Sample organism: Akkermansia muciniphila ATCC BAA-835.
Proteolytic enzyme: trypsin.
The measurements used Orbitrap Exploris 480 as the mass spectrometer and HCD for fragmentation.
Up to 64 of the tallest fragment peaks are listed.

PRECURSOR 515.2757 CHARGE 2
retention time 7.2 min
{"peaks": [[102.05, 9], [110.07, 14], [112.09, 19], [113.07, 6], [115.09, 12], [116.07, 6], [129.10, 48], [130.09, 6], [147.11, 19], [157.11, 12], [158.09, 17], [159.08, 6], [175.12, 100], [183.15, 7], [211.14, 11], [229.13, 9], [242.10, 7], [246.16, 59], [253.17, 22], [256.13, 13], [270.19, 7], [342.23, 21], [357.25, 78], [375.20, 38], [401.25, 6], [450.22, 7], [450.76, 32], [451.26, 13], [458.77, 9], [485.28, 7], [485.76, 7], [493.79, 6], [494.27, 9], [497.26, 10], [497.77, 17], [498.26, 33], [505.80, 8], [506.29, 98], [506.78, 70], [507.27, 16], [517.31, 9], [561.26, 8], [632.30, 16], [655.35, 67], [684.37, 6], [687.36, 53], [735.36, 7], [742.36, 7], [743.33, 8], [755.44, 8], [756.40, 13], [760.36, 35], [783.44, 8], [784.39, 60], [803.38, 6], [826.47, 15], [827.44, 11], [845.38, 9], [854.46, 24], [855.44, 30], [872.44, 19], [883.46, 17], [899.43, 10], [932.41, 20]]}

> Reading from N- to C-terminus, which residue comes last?
R, that is, arginine.

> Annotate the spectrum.
175.12: y1 +R
246.16: y2 +A
375.20: y3 +E
561.26: y5 +AD
632.30: y6 +A
760.36: y7 +Q
270.19: b2 +LR
655.35: b6
784.39: b7 +E
157.11: y1-18
158.09: y1-17
229.13: y2-17
743.33: y7-17
899.43: y8-17
450.22: y8-17^2
253.17: b2-17
756.40: a7
102.05: imm(E)
112.09: imm(R-17)

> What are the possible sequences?
LRQAADEAR (confidence 99%)

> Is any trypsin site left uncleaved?
Cleavage did not occur after R2; the total is 1.

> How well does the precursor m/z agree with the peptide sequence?
The m/z should be 515.2754 in theory, so the error is +0.5 ppm.